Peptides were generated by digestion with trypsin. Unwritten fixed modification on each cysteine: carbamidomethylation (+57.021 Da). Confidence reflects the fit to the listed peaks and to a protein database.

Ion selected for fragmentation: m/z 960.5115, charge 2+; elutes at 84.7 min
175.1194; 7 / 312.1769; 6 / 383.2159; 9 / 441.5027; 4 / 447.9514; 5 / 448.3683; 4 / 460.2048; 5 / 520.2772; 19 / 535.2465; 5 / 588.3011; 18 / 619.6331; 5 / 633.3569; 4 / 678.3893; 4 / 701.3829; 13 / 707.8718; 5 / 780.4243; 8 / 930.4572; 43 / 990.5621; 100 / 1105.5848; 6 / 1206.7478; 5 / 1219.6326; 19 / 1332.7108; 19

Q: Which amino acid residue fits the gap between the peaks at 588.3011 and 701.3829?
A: Gap: 113.0818 | Match: leucine or isoleucine (L/I) | Residue mass: 113.0841

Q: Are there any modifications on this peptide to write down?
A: None.

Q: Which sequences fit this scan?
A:
1. KSESGVINDPIFIHAHR (prob. 99%)

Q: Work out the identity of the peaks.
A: 175.1194 = y1 +R, 312.1769 = y2 +H, 383.2159 = y3 +A, 520.2772 = y4 +H, 633.3569 = y5 +I, 780.4243 = y6 +F, 990.5621 = y8 +PI, 1105.5848 = y9 +D, 1219.6326 = y10 +N, 1332.7108 = y11 +I, 588.3011 = b6, 701.3829 = b7 +I, 930.4572 = b9 +ND, 707.8718 = y12-NH3^2+

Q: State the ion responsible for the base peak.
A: The ion observed at m/z 990.5621 is y8. It represents the last 8 residues (PIFIHAHR), charge 1+.

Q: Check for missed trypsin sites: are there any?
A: 1, located after K1.

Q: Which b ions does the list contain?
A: b6, b7 and b9.

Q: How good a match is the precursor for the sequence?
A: Taking 960.5079 as the calculated m/z, the error equals +3.7 ppm.